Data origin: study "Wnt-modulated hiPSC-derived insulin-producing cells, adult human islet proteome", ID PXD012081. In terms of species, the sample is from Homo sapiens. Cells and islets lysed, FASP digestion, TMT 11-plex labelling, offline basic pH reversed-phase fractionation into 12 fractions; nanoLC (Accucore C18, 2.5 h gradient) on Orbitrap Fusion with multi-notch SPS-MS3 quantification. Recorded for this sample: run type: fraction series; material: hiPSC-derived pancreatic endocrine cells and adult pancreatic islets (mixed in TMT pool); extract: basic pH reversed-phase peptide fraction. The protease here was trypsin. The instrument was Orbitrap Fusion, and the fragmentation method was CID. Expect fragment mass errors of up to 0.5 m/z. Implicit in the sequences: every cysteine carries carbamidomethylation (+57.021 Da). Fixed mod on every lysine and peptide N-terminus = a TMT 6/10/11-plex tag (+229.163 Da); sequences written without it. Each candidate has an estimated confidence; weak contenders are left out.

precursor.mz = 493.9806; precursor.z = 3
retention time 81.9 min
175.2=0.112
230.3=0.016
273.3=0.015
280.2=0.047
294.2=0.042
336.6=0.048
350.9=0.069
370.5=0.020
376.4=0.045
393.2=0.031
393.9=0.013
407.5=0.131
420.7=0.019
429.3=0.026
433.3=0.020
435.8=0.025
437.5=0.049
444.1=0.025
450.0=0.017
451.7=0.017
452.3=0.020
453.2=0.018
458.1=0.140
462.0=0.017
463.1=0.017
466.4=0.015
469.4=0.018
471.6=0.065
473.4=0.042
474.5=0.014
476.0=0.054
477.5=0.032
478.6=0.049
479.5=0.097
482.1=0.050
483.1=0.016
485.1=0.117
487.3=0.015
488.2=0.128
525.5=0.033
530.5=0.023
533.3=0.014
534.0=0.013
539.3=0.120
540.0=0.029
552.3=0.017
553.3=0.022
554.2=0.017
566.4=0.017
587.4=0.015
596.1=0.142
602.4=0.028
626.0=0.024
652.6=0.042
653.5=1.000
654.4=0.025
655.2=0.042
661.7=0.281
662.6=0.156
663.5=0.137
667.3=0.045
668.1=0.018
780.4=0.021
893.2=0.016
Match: KLLTYLDR - 99%
Mods: only the fixed ones
Elemental formula: C63[13C]8H120N14[15N]2O17
Share of listed intensity explained: 49%
Bond coverage: 7 of 7
Taxon: Homo sapiens
Observed mass: 1478.920 Da
Fragment assignments: y1 at 175.2 | y5 at 667.3 | y6 at 780.4 | b1++ at 294.2 | b2++ at 350.9 | b3++ at 407.5 | b4++ at 458.1 | b5++ at 539.3 | b6++ at 596.1 | b7++ at 653.5 | p-H2O+++ at 488.2 | y5 M+1 at 668.1